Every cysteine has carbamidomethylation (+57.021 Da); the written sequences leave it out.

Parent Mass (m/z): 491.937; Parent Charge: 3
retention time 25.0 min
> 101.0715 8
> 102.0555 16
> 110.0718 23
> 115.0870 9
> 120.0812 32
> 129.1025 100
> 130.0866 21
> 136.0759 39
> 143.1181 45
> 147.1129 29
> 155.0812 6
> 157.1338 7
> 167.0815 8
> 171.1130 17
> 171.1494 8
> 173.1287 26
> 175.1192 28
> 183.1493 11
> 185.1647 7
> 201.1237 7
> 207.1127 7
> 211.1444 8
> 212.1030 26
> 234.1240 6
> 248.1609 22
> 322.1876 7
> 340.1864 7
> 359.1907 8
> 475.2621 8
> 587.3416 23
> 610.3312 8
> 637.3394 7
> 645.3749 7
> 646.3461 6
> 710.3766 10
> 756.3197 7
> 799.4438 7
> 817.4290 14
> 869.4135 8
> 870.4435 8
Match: VAPNFKTEPIETK, probability 90%
Modified residues: none
Formula: C67H108N16O21
Monoisotopic mass: 1472.7875 Da
Explained intensity: 53%
Bonds covered: 5 of 12
Species: Homo sapiens
Precursor neutral mass: 1472.789 Da
Residues whose order the peaks leave open: V1-A2, P3-K6, T7-E8, P9-E11
Ion assignments: 147.1129 (y1+), 248.1609 (y2+), 587.3416 (y5+), 817.4290 (y7+), 171.1130 (b2+), 129.1025 (y1-H2O+), 130.0866 (y1-NH3+), 359.1907 (y3-H2O+), 870.4435 (b8-NH3+), 143.1181 (a2+), 340.1864 (EPI internal), 102.0555 (imm E), 120.0812 (imm F)

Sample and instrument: The sample analysed here came from Homo sapiens. Conditions of this sample: material: peripheral blood mononuclear cells; treatment: inflammatory stimulation plus dexamethasone; extract: nuclear proteins; method: Q Exactive LC-MS/MS. The enzyme used for digestion was trypsin. MS/MS fragmentation: HCD.